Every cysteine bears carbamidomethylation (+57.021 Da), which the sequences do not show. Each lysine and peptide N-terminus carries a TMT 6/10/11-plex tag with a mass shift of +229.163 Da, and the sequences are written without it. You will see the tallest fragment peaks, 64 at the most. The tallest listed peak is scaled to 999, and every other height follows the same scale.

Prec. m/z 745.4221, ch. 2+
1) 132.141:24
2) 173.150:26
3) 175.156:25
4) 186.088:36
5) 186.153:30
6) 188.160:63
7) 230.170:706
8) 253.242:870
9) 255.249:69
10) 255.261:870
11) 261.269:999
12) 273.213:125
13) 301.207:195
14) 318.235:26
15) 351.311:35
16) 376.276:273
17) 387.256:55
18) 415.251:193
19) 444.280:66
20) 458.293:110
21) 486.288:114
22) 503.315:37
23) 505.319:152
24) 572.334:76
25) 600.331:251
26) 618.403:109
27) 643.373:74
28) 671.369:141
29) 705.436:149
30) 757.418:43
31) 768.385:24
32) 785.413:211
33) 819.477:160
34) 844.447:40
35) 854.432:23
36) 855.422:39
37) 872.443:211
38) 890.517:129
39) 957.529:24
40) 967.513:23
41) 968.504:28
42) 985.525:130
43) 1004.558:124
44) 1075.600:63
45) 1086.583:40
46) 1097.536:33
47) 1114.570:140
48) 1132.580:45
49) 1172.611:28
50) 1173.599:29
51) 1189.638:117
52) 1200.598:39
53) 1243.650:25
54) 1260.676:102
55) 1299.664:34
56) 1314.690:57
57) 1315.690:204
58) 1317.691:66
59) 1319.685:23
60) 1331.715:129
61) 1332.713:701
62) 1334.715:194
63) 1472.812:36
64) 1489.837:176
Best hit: ANANANSLEK
Probability: 99%
Modified residues: only the fixed ones; Theoretical neutral mass: 1488.8302 Da; Precursor mass error: -0.4 ppm; Backbone bonds with an ion: 9 of 9; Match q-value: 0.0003; Order not shown by the fragments: none
Ions assigned:
whole tag 230.170
a1 273.213
b1 301.207
y1 376.276
a2 387.256
b2 415.251
a3 458.293
b3 486.288
y2 505.319
a4 572.334
b4 600.331
y3 618.403
a5 643.373
b5 671.369
y4 705.436
a6 757.418
b6-NH3 768.385
b6 785.413
y5 819.477
a7 844.447
b7-H2O 854.432
b7-NH3 855.422
b7 872.443
y6 890.517
a8 957.529
b8-H2O 967.513
b8-NH3 968.504
b8 985.525
y7 1004.558
y8 1075.600
b9-NH3 1097.536
b9 1114.570
y9-NH3 1172.611
y9 1189.638
prec 1489.837

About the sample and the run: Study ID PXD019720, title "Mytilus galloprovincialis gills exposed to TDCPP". Sample from Mytilus galloprovincialis. The sample was digested using trypsin. The spectra were recorded on LTQ Orbitrap Elite.